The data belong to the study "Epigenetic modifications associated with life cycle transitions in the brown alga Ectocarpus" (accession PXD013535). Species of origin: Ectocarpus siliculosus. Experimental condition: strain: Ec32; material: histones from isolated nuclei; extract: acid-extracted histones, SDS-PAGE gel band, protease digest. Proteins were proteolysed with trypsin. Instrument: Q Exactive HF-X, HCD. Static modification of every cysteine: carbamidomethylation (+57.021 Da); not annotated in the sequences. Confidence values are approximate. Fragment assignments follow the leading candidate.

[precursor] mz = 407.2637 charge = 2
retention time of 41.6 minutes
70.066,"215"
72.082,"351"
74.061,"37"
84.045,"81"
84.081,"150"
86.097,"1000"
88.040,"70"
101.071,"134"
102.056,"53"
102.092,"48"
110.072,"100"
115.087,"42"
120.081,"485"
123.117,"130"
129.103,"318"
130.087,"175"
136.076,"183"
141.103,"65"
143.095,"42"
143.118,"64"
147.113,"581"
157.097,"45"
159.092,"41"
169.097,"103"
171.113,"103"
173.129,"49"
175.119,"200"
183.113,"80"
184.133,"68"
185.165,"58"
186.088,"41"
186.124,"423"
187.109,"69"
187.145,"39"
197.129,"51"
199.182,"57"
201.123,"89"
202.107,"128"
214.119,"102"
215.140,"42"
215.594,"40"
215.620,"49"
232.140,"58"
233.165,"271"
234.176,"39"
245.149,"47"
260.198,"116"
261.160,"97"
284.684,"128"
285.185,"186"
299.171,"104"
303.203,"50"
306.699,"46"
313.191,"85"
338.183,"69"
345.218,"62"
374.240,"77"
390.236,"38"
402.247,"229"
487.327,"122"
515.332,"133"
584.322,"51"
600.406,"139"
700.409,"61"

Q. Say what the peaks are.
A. 147.113 y1; 303.203 y3; 374.240 y4; 487.327 y5; 600.406 y6; 214.119 b2; 129.103 y1-H2O; 130.087 y1-NH3; 186.124 a2; 72.082 immonium V; 84.081 immonium K-NH3; 86.097 immonium L/I

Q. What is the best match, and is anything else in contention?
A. NVILAGVK (confidence 0.98)

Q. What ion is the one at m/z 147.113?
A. That's y1 at m/z 147.113, in other words the last residue (K), charge 1+.